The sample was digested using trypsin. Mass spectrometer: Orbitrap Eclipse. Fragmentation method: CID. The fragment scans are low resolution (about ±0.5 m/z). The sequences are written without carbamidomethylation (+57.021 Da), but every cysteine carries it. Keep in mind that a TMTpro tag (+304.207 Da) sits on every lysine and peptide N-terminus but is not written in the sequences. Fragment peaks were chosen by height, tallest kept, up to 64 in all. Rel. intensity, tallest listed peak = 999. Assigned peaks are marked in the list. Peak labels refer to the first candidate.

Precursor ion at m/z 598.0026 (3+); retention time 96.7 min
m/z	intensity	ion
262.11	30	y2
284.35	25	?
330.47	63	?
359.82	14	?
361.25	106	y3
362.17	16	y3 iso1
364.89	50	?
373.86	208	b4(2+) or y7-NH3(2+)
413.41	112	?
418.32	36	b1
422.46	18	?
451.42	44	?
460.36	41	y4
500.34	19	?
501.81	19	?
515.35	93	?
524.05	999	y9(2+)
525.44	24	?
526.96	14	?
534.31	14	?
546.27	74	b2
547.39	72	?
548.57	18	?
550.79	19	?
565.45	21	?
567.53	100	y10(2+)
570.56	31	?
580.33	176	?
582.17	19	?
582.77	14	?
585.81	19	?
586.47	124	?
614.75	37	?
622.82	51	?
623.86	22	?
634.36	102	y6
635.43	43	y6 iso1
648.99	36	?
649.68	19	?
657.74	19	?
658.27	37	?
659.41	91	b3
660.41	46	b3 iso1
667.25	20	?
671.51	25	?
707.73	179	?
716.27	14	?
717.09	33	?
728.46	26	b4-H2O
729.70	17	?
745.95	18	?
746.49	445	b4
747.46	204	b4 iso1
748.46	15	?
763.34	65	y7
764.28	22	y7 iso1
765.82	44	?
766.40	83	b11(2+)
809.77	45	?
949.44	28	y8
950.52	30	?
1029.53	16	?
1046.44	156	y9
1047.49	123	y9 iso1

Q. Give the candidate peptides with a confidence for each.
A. LQLSPWESSVVSR, 0.99

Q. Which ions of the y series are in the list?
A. y2, y3, y4, y6, y7, y8, y9 and y10.

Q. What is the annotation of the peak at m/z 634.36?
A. m/z: 634.36 | Ion: y6 | Description: the last 6 residues (SSVVSR), charge 1+

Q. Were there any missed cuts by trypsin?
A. None.